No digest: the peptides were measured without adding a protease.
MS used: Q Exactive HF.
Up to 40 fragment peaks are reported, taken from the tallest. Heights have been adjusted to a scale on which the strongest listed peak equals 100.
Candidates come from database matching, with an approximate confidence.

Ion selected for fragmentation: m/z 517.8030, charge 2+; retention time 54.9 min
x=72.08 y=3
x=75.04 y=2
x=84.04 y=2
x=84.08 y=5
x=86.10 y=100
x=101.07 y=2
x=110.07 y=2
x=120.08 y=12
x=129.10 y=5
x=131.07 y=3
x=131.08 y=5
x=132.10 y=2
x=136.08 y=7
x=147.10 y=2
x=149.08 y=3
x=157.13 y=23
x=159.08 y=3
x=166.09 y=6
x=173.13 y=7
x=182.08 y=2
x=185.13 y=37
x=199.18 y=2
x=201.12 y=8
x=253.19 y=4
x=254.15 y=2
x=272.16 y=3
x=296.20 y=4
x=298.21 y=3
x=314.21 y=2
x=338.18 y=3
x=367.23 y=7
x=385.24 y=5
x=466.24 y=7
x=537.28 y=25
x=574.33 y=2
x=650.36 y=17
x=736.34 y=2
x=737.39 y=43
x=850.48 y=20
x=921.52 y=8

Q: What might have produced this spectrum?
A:
- IAISLAQRY: 99%

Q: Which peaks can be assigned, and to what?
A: y(1) +Y = 182.08, y(2) +R = 338.18, y(3) +Q = 466.24, y(4) +A = 537.28, y(5) +L = 650.36, y(6) +S = 737.39, y(7) +I = 850.48, y(8) +A = 921.52, b(2) +IA = 185.13, b(3) +I = 298.21, b(4) +S = 385.24, b(4)-H2O = 367.23, a(2) = 157.13, internal IS-CO = 173.13, internal IS = 201.12, internal AIS-H2O = 254.15, internal AIS = 272.16, internal ISL-H2O = 296.20, internal ISL = 314.21, immonium Q-NH3 = 84.04, immonium L/I = 86.10, immonium Q = 101.07, immonium Y = 136.08